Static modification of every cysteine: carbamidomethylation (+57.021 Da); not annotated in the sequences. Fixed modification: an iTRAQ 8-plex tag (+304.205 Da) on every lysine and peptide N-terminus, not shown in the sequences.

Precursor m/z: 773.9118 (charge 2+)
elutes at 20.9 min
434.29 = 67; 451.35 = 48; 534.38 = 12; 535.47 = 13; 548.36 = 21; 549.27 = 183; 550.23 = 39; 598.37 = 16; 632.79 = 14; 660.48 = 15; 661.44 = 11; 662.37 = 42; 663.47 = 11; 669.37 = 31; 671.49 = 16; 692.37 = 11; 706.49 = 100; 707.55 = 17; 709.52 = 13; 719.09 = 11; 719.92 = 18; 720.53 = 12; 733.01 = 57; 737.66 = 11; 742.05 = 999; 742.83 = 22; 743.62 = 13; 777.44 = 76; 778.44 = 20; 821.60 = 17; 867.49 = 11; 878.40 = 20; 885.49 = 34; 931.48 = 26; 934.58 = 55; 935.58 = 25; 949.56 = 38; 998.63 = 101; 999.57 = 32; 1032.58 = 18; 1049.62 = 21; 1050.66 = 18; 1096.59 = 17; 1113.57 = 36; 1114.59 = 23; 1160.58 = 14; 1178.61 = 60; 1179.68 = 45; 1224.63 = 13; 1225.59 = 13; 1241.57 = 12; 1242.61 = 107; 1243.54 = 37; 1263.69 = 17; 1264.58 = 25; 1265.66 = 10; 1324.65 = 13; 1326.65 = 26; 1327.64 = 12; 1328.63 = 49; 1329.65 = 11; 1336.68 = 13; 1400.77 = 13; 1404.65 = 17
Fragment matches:
  451.35 y1 +K
  669.37 y3 +AM[Oxidation]
  885.49 y5 +DT
  998.63 y6 +I
  1113.57 y7 +D
  549.27 b2 +ED
  662.37 b3 +I
  777.44 b4 +D
  949.56 b6 +TA
  548.36 y7-H2O^2
  931.48 b6-H2O
  550.23 b2+i
  663.47 b3+i
  778.44 b4+i
  999.57 y6+i
  1114.59 y7+i
Best candidate: EDIDTAM[Oxidation]K
Estimated probability: 99%
Molecular formula: C51[13C]14H111N15[15N]2O23S
Calculated monoisotopic mass: 1545.8170 Da
Mass error: -5.1 ppm
Bond coverage: 7 of 7
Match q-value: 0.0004
Neutral mass: 1545.809 Da

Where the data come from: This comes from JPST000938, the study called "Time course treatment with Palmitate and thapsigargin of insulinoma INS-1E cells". The sample originates from Rattus rattus. The peptides come from proteins digested with trypsin. Acquisition: CID on LTQ Orbitrap Velos. MS2 resolution: low (0.5 m/z tolerance).